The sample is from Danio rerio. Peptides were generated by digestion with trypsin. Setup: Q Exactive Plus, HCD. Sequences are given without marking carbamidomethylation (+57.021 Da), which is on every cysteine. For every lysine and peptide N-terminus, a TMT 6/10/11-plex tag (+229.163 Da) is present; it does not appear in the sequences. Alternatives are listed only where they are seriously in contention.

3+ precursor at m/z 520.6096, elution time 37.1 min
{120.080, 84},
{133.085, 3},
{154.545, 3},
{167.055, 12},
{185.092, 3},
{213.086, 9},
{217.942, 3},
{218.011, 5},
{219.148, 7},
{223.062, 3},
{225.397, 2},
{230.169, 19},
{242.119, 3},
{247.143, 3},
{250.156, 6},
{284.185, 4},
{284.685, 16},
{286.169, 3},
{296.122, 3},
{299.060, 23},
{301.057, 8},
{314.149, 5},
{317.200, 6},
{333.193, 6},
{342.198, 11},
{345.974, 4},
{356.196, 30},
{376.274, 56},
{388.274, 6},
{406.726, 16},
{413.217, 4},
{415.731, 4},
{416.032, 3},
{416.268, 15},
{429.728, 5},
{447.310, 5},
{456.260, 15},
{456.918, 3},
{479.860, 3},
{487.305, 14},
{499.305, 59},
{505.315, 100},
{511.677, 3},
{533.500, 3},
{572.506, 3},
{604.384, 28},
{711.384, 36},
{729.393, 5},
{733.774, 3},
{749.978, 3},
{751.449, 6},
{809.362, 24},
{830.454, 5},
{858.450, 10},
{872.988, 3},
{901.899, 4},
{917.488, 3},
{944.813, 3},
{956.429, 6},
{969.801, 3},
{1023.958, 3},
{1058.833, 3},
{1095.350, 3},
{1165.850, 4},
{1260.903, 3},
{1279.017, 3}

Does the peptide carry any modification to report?
Affirmative: phosphorylation on T3.

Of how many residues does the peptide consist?
Length: 9 residues.

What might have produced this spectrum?
SVT(ph)PDFVEK
Certainty: secure

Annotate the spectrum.
- 505.32: y_2
- 120.08: Imm-F
- 499.31: b_3-H3PO4
- 376.27: y_1
- 711.38: b_5-H3PO4
- 604.38: y_3
- 809.36: b_5
- 230.17: tag ion
- 416.27: b_2
- 487.31: y_2-H2O
- 858.45: b_6-H3PO4
- 213.09: internal-PD
- 219.15: internal-FV-CO
- 751.45: y_4
- 388.27: a_2
- 956.43: b_6
- 317.20: b_1
- 247.14: internal-FV
- 185.09: internal-PD-CO